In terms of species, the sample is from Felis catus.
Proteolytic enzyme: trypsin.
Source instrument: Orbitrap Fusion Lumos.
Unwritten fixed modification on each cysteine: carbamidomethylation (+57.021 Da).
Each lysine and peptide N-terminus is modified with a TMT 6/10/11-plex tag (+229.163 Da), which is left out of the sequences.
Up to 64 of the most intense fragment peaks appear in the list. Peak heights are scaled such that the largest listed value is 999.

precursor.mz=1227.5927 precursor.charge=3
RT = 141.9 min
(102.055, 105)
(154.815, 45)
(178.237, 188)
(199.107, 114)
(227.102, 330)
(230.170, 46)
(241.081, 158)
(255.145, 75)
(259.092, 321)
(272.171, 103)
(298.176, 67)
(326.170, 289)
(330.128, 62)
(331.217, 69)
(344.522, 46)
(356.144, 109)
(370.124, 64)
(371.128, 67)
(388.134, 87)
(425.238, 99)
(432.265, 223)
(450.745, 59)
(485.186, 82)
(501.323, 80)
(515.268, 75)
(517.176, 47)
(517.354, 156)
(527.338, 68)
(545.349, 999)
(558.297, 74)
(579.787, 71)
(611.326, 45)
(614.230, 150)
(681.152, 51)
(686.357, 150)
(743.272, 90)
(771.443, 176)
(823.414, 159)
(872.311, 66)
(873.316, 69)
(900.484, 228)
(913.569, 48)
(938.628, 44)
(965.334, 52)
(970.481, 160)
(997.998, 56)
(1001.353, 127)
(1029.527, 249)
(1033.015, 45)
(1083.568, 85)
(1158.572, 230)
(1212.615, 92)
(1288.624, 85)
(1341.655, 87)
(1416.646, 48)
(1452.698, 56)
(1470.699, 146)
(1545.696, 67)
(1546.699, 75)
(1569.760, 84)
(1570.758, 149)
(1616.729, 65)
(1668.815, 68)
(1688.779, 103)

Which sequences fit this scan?
TTIPEEEEEEEAAPEVVVEEEIFHQQGTPR
Conf.: 99%

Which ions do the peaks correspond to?
102.055: E immonium, 199.107: int. TP, 227.102: int. PE, 230.170: intact tag, 241.081: int. EE-H2O, 255.145: y2-NH3, 259.092: int. EE, 272.171: y2, 326.170: int. PEV, 330.128: int. EEA, 331.217: b1, 356.144: int. PEE, 370.124: int. EEE-H2O, 388.134: int. EEE, 425.238: int. PEVV, 432.265: b2, 485.186: int. PEEE, 517.176: int. EEEE, 517.354: a3, 527.338: b3-H2O, 545.349: b3, 558.297: y5, 614.230: int. PEEEE, 686.357: y6, 743.272: int. PEEEEE, 771.443: b5, 823.414: y7, 900.484: b6, 970.481: y8, 1029.527: b7, 1033.015: y18++, 1083.568: y9, 1158.572: b8, 1212.615: y10, 1341.655: y11, 1416.646: b10, 1470.699: y12, 1545.696: b11, 1546.699: b11 M+1, 1569.760: y13, 1570.758: y13 M+1, 1616.729: b12, 1668.815: y14

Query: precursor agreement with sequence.
The calculated m/z equals 1227.5933; accordingly, the error equals -0.5 ppm.

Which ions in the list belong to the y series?
y2, y5, y6, y7, y8, y9, y10, y11, y12, y13, y14 and y18.

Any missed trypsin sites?
Missed sites: 0.

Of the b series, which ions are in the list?
b1, b2, b3, b5, b6, b7, b8, b10, b11 and b12.